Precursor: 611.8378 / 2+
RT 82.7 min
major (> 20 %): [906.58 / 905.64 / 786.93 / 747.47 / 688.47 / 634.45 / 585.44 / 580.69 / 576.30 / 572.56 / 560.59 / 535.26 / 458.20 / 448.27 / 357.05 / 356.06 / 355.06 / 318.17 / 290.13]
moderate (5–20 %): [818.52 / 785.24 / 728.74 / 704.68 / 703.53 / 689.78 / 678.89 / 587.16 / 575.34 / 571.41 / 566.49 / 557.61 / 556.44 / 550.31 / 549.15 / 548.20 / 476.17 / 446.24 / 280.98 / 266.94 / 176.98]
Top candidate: [Carbamidomethyl]-FLSAIVSSVDK 0.50
Neutral mass: 1221.661 Da
Annotation: 290.13 = a2 | 318.17 = b2 | 448.27 = y4 | 458.20 = b4-H2O | 476.17 = b4 | 535.26 = y5 | 571.41 = b5-H2O | 634.45 = y6 | 688.47 = b6 | 747.47 = y7 | 818.52 = y8 | 905.64 = y9 | 906.58 = y9 isotope

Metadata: Species: Homo sapiens. Experimental condition: strain: 38HK (HPV38 E6/E7-transformed keratinocytes); material: nuclear protein extract; extract: tandem affinity purification (IgG then calmodulin). The peptides come from proteins digested with trypsin. Spectra from LTQ Orbitrap Elite, fragmentation method CID. Fragment masses are of low resolution, good to about 0.5 m/z.